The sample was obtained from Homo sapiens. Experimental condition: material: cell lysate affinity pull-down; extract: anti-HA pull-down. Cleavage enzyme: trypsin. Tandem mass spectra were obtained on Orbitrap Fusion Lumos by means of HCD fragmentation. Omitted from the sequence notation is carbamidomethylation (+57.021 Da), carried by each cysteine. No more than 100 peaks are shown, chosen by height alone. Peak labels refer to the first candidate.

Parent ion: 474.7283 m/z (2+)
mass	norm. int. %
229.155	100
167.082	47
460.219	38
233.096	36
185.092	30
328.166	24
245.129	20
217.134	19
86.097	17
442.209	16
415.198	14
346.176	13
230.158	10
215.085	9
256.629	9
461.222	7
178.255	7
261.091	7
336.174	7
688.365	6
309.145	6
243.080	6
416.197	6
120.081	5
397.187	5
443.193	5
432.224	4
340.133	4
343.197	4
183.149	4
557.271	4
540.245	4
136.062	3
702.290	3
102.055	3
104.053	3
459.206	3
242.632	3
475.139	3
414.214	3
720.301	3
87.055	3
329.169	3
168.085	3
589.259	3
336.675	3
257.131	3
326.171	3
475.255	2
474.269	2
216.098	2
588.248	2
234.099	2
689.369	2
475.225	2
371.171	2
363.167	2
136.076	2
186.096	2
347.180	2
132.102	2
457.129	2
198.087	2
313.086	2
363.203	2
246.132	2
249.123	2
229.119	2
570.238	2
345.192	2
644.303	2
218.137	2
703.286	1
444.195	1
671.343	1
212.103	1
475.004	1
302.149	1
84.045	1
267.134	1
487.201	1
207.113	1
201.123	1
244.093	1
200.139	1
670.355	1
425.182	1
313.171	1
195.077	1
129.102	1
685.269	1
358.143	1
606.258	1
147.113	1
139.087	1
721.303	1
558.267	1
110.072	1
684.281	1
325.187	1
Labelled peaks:
y1 +L 132.102
y2 +P 229.155
y3 +N 343.197
y6 +PFT 688.365
b2 +EM 261.091
b3 +P 358.143
b5 +FT 606.258
b6 +N 720.301
y3-H2O 325.187
y3-NH3 326.171
y6-H2O 670.355
y6-NH3 671.343
b2-H2O 243.080
b3-H2O 340.133
b4-H2O 487.201
b5-H2O 588.248
b6-H2O 702.290
a1 102.055
a2 233.096
internal-PFT-H2O 328.166
internal-PFT 346.176
internal-FTN 363.167
internal-PFTN 460.219
internal-PFTNP 557.271
immonium E-H2O 84.045
immonium L/I 86.097
immonium N 87.055
immonium M 104.053
immonium F 120.081
y2 isotope 230.158
a2 isotope 234.099
internal-PFT-H2O isotope 329.169
internal-PFT isotope 347.180
internal-PFTN isotope 461.222
y6 isotope 689.369
b6 isotope 721.303
Proposed sequence: EMPFTNPL
Match confidence: 0.99
Also possible: -
Chemical formula: C43H65N9O13S
Calculated monoisotopic mass: 947.4423 Da
Precursor mass error: -0.2 ppm
Explained intensity: 52%
Bond coverage: 5 of 7
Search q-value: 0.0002
Protein: Acyl-CoA dehydrogenase family member 10 (ACAD10, Q6JQN1)
Protein's organism: Homo sapiens
Neutral mass: 947.442 Da
Termini: one end was not made by the enzyme